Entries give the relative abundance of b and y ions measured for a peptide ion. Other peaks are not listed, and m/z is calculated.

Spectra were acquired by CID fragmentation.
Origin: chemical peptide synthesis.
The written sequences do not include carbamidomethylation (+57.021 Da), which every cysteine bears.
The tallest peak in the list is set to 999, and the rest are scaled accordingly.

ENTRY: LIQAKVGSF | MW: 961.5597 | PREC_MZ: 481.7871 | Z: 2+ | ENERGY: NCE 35
mz 166.086 I 50 ion y_1
mz 227.175 I 340 ion b_2
mz 253.118 I 20 ion y_2
mz 310.140 I 20 ion y_3
mz 355.234 I 190 ion b_3
mz 355.732 I 30 ion b_7++
mz 368.703 I 529 ion y_7++
mz 399.248 I 40 ion b_8++
mz 409.208 I 60 ion y_4
mz 425.245 I 60 ion y_8++
mz 426.271 I 90 ion b_4
mz 537.303 I 100 ion y_5
mz 554.366 I 50 ion b_5
mz 608.340 I 380 ion y_6
mz 653.434 I 20 ion b_6
mz 710.456 I 20 ion b_7
mz 736.399 I 999 ion y_7
mz 797.488 I 40 ion b_8

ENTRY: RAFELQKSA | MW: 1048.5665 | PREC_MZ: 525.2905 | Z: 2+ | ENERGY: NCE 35
mz 228.146 I 60 ion b_2
mz 338.187 I 10 ion y_6++
mz 375.214 I 999 ion b_3
mz 411.721 I 360 ion y_7++
mz 433.241 I 40 ion y_4
mz 437.251 I 10 ion b_7++
mz 447.240 I 10 ion y_8++
mz 480.767 I 180 ion b_8++
mz 504.257 I 160 ion b_4
mz 617.341 I 30 ion b_5
mz 675.367 I 639 ion y_6
mz 745.399 I 60 ion b_6
mz 822.436 I 200 ion y_7
mz 960.526 I 20 ion b_8

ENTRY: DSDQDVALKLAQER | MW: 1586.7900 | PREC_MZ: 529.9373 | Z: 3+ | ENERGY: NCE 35
mz 175.119 I 50 ion y_1
mz 203.066 I 70 ion b_2
mz 308.674 I 20 ion y_5++
mz 318.093 I 20 ion b_3
mz 372.722 I 80 ion y_6++
mz 429.264 I 50 ion y_7++
mz 432.220 I 90 ion y_3
mz 446.152 I 20 ion b_4
mz 464.782 I 230 ion y_8++
mz 486.735 I 10 ion b_9++
mz 503.257 I 100 ion y_4
mz 514.317 I 100 ion y_9++
mz 543.277 I 30 ion b_10++
mz 561.179 I 20 ion b_5
mz 571.830 I 200 ion y_10++
mz 578.796 I 20 ion b_11++
mz 616.341 I 70 ion y_5
mz 635.859 I 380 ion y_11++
mz 642.825 I 10 ion b_12++
mz 660.247 I 20 ion b_6
mz 693.373 I 999 ion y_12++
mz 731.284 I 10 ion b_7
mz 736.889 I 30 ion y_13++
mz 844.368 I 20 ion b_8

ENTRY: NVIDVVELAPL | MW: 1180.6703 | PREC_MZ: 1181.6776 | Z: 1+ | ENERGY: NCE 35
mz 640.366 I 20 ion b_6
mz 740.455 I 10 ion y_7
mz 769.409 I 30 ion b_7
mz 882.493 I 110 ion b_8
mz 953.530 I 999 ion b_9

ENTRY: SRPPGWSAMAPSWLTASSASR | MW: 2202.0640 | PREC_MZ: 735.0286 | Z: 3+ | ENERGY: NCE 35
mz 244.140 I 20 ion b_2
mz 262.151 I 50 ion y_2
mz 333.188 I 60 ion y_3
mz 340.172 I 20 ion y_7++
mz 341.193 I 30 ion b_3
mz 396.714 I 30 ion y_8++
mz 420.220 I 250 ion y_4
mz 438.246 I 70 ion b_4
mz 485.732 I 130 ion b_9++
mz 489.754 I 80 ion y_9++
mz 495.267 I 30 ion b_5
mz 507.252 I 360 ion y_5
mz 521.250 I 999 ion b_10++
mz 533.270 I 20 ion y_10++
mz 569.777 I 120 ion b_11++
mz 578.289 I 300 ion y_6
mz 581.796 I 719 ion y_11++
mz 613.293 I 200 ion b_12++
mz 617.315 I 200 ion y_12++
mz 679.337 I 519 ion y_7
mz 681.347 I 100 ion b_6
mz 682.835 I 110 ion y_13++
mz 706.332 I 789 ion b_13++
mz 718.354 I 160 ion y_14++
mz 761.870 I 40 ion y_15++
mz 762.874 I 759 ion b_14++
mz 768.379 I 50 ion b_7
mz 792.421 I 260 ion y_8
mz 813.398 I 420 ion b_15++
mz 839.416 I 230 ion b_8
mz 848.917 I 539 ion b_16++
mz 854.909 I 40 ion y_16++
mz 883.420 I 100 ion y_17++
mz 892.433 I 470 ion b_17++
mz 931.946 I 50 ion y_18++
mz 935.949 I 140 ion b_18++
mz 970.456 I 190 ion b_9
mz 971.467 I 689 ion b_19++
mz 978.500 I 140 ion y_9
mz 980.473 I 210 ion y_19++
mz 1014.983 I 110 ion b_20++
mz 1041.493 I 430 ion b_10
mz 1058.523 I 30 ion y_20++
mz 1065.532 I 50 ion y_10
mz 1138.546 I 10 ion b_11
mz 1162.585 I 529 ion y_11
mz 1225.578 I 50 ion b_12
mz 1233.622 I 70 ion y_12

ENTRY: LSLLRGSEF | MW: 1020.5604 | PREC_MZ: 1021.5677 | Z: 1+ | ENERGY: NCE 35
mz 314.207 I 30 ion b_3
mz 427.292 I 40 ion b_4
mz 583.393 I 390 ion b_5
mz 595.283 I 100 ion y_5
mz 640.414 I 40 ion b_6
mz 708.367 I 80 ion y_6
mz 727.446 I 120 ion b_7
mz 821.452 I 140 ion y_7
mz 856.489 I 999 ion b_8
mz 908.484 I 30 ion y_8

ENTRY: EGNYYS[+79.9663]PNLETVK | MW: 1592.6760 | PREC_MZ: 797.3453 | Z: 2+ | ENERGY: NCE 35
mz 246.181 I 40 ion y_2
mz 301.114 I 100 ion b_3
mz 347.229 I 270 ion y_3
mz 400.729 I 80 ion y_7++
mz 464.178 I 170 ion b_4
mz 476.271 I 350 ion y_4
mz 484.228 I 10 ion y_8++
mz 565.760 I 60 ion y_9++
mz 589.356 I 110 ion y_5
mz 627.241 I 170 ion b_5
mz 647.292 I 170 ion y_10++
mz 703.398 I 250 ion y_6
mz 704.313 I 220 ion y_11++
mz 732.824 I 230 ion y_12++
mz 800.451 I 80 ion y_7
mz 967.450 I 999 ion y_8
mz 1118.419 I 30 ion b_9
mz 1130.513 I 779 ion y_9
mz 1247.462 I 60 ion b_10
mz 1293.576 I 100 ion y_10
mz 1447.578 I 50 ion b_12
mz 1464.641 I 20 ion y_12

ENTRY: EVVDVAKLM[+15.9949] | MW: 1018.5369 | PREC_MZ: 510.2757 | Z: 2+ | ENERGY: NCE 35
mz 166.053 I 40 ion y_1
mz 229.118 I 120 ion b_2
mz 279.137 I 90 ion y_2
mz 328.187 I 80 ion b_3
mz 396.220 I 270 ion y_7++
mz 407.232 I 320 ion y_3
mz 427.753 I 20 ion b_8++
mz 443.214 I 100 ion b_4
mz 445.754 I 50 ion y_8++
mz 478.269 I 999 ion y_4
mz 542.282 I 150 ion b_5
mz 577.338 I 200 ion y_5
mz 613.319 I 70 ion b_6
mz 692.365 I 380 ion y_6
mz 741.414 I 20 ion b_7
mz 791.433 I 260 ion y_7
mz 854.498 I 30 ion b_8